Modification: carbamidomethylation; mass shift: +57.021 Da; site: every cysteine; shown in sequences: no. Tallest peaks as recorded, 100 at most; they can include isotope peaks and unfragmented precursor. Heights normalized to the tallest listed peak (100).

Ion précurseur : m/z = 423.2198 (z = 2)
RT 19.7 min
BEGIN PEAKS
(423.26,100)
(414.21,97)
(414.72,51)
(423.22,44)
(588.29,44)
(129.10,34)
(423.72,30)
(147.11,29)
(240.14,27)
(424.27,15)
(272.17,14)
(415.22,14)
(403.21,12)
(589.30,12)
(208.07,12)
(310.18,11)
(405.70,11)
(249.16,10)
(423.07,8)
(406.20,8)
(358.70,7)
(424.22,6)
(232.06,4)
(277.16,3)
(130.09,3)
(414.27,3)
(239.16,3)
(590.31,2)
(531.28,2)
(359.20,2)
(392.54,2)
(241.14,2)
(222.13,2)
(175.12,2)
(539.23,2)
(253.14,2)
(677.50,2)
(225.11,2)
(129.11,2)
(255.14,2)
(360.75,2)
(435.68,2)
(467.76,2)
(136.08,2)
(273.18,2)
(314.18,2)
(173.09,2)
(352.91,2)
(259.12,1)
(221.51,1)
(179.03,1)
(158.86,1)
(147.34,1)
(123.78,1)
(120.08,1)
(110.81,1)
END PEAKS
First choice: EKGQMPR - 99%
Mods: none; Calculated monoisotopic mass: 844.4225 Da; Mass error: +3.0 ppm; Share of listed intensity explained: 56%; Source protein: Integrin alpha-9 (ITGA9, Q13797); Measured neutral mass: 844.425 Da; Residues the ladder does not order: G3-Q4
Annotation: parent-H2O^2 414.21, parent-H2O^2 13C 414.72, parent^2 423.22, y5 588.29, parent^2 13C 423.72, b2-H2O 240.14, y2 272.17, parent-H2O^2 13C2 415.22, y3 403.21, y5 13C 589.30, y6^2 358.70, parent^2 13C2 424.22, y5 13C2 590.31, y6^2 13C 359.20, b2-H2O 13C 241.14, y1 175.12, y2-NH3 255.14, y2 13C 273.18, internal KGQ 314.18

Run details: The sample is from Homo sapiens. The proteins had been digested by trypsin. The technique used to fragment the peptides was HCD.